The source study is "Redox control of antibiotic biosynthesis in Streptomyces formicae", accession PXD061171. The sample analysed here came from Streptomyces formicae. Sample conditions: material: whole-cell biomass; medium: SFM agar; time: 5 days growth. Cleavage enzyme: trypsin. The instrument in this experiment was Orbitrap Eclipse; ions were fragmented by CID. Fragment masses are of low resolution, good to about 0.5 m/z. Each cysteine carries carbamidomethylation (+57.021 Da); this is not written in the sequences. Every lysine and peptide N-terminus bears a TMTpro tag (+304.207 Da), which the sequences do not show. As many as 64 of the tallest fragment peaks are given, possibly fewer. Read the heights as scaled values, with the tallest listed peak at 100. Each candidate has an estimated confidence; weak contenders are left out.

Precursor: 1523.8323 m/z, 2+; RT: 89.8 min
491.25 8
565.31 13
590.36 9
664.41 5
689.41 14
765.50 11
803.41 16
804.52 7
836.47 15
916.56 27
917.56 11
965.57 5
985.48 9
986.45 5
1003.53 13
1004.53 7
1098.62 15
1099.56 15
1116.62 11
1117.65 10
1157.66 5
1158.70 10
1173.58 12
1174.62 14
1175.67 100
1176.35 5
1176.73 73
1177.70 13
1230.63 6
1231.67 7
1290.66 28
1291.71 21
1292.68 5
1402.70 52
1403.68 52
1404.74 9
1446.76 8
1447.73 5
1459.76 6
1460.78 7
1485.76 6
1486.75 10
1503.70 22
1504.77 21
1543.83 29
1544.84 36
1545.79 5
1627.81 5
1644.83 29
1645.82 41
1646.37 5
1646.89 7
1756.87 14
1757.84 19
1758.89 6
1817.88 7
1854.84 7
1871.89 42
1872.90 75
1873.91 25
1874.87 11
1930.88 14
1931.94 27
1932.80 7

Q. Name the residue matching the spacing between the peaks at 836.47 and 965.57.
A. The match is glutamate (E): gap 129.10, residue mass 129.04.

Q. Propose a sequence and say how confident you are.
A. {"ADVVNLSLGGGDTPGVDPLEATVNK": "very high"}

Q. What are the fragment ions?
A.
565.31	y2
664.41	y3
765.50	y4
836.47	y5
965.57	y6
1175.67	y8
1290.66	y9
1446.76	y11
1543.83	y12
1644.83	y13
1873.91	y16
1930.88	y17
491.25	b2
590.36	b3
689.41	b4
803.41	b5
916.56	b6
1003.53	b7
1116.62	b8
1173.58	b9
1230.63	b10
1402.70	b12
1503.70	b13
1756.87	b16
1871.89	b17
1157.66	y8-H2O
1158.70	y8-NH3
1627.81	y13-NH3
985.48	b7-H2O
1098.62	b8-H2O
1485.76	b13-H2O
1486.75	b13-NH3
1854.84	b17-NH3
804.52	b5 isotope
917.56	b6 isotope
1004.53	b7 isotope
1117.65	b8 isotope
1291.71	y9 isotope
1403.68	b12 isotope
1447.73	y11 isotope
1504.77	b13 isotope
1874.87	y16 isotope